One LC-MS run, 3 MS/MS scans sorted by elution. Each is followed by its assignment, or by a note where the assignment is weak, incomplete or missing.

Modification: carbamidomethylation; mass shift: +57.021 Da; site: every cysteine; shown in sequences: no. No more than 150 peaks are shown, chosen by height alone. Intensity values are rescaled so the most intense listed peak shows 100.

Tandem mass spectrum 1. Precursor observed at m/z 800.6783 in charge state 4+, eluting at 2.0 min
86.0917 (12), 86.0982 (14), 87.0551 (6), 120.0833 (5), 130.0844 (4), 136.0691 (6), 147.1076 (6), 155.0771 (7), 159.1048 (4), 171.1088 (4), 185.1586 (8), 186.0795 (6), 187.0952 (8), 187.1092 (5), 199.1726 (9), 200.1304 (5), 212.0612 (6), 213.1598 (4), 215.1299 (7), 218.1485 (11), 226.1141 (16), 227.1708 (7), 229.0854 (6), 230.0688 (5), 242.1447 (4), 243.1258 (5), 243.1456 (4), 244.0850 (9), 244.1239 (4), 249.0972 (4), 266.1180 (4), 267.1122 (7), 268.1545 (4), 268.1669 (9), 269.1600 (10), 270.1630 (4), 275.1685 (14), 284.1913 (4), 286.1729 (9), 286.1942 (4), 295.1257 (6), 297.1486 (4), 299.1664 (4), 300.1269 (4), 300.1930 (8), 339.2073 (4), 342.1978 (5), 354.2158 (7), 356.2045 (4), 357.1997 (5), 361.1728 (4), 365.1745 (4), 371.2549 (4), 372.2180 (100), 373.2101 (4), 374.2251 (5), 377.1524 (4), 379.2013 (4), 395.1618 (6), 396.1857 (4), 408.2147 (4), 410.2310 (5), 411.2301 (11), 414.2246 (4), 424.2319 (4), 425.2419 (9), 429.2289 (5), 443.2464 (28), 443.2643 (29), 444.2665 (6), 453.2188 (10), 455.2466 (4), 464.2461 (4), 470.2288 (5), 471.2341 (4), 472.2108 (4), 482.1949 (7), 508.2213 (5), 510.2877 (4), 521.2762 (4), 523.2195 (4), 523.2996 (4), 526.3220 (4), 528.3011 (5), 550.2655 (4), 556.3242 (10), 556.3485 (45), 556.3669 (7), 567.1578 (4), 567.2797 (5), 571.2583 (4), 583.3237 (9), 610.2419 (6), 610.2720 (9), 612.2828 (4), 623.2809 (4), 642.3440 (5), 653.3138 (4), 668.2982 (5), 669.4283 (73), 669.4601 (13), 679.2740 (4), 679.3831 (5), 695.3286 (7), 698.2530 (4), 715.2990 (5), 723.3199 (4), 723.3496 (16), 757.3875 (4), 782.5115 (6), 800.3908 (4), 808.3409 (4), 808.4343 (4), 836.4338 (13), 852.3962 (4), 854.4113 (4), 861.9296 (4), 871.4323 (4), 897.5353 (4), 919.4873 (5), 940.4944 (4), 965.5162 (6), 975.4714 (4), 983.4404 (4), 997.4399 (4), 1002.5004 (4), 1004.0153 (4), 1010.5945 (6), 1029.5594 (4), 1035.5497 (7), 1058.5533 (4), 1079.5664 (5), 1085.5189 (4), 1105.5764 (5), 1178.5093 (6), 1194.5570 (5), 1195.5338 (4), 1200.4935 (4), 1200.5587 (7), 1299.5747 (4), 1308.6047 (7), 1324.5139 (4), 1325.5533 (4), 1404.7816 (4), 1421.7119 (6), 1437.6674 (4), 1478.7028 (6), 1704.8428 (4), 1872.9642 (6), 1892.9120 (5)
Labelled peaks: 218.1485 = y2, 275.1685 = y3, 372.2180 = y4, 443.2643 = y5, 556.3485 = y6, 669.4283 = y7, 782.5115 = y8, 1010.5945 = y10, 187.1092 = b2, 286.1729 = b3, 528.3011 = b5, 642.3440 = b6, 757.3875 = b7, 1200.5587 = b11, 130.0844 = y1-NH3, 1035.5497 = y20-NH3^2, 268.1669 = b3-H2O, 510.2877 = b5-H2O, 983.4404 = b9-NH3, 300.1269 = int ANN, 300.1930 = int SVL, 482.1949 = int SQEH, 86.0982 = Imm-L/I, 87.0551 = Imm-N, 444.2665 = y5 M+1
Potential peptides:
* VSVLENDNEISQEHQIIGLANNLLIAPGAK (prob. 90%)
Protein's organism: Helicobacter pylori; Measured neutral mass: 3198.684 Da

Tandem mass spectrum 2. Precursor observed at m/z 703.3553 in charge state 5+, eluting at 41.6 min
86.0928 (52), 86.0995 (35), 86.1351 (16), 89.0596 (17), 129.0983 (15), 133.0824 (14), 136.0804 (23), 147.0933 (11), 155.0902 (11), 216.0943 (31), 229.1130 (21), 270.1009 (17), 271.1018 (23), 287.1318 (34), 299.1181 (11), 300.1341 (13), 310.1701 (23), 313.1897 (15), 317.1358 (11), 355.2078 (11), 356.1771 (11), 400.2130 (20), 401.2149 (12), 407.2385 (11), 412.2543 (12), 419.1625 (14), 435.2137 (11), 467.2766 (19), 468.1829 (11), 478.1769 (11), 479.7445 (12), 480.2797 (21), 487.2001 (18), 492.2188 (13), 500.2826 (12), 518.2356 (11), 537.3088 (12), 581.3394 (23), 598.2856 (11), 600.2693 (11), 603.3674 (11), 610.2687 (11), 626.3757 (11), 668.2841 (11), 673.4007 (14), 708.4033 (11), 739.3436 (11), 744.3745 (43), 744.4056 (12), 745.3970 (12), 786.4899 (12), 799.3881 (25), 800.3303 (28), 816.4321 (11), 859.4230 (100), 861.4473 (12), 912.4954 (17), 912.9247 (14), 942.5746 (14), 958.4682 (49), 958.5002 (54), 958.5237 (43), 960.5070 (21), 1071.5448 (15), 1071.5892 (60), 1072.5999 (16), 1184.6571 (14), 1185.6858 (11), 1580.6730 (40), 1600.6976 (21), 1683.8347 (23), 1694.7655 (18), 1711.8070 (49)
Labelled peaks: 744.4056 = y6, 859.4230 = y7, 958.5002 = y8, 479.7445 = y8^2, 1071.5892 = y9, 1184.6571 = y10, 1683.8347 = b30^2, 1072.5999 = y9 M+1
Potential peptides:
* YDAILEKQGSHIDISQMGIDNLIVDEAHLFK (prob. 40%)
* YDALLEKQGSHIDISQMGIDNLIVDEAHLFK (prob. 15%)
These differ only by I and L, which have the same mass.
Measured neutral mass: 3511.740 Da

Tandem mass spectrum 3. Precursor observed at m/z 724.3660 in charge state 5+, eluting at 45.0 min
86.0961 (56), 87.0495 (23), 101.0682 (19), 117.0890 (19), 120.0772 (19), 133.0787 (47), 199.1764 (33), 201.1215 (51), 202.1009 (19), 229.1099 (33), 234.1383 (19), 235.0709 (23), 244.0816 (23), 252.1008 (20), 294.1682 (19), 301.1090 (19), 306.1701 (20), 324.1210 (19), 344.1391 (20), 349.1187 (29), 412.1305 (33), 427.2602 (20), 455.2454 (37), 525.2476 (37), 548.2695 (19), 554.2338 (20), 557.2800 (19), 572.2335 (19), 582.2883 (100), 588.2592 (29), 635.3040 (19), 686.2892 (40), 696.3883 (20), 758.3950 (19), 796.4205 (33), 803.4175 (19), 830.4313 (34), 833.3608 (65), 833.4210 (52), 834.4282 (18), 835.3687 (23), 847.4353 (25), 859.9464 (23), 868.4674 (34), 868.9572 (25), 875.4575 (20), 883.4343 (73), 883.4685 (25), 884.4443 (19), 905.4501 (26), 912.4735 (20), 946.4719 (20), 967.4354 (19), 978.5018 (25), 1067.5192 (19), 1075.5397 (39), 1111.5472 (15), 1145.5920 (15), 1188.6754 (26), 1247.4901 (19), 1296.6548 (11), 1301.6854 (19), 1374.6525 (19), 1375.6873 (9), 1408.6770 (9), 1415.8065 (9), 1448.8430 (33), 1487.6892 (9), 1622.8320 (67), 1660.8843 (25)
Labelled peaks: 582.2883 = y6, 796.4205 = y8, 883.4685 = y9, 1111.5472 = y11, 1296.6548 = y13, 548.2695 = b5, 1622.8320 = b16, 868.4674 = b17^2, 1408.6770 = y14-NH3, 803.4175 = b16-NH3^2, 859.9464 = b17-NH3^2, 86.0961 = Imm-L/I
Potential peptides:
* IISM[Oxidation]SPPSSGGTHLIQILNVMENADLSTLGYGASK (prob. 60%)
Measured neutral mass: 3616.794 Da

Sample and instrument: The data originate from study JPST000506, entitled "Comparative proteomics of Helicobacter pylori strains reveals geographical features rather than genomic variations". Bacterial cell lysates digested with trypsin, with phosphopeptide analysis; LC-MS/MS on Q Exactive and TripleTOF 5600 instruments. Sample conditions: organism: Helicobacter pylori. Digest: trypsin.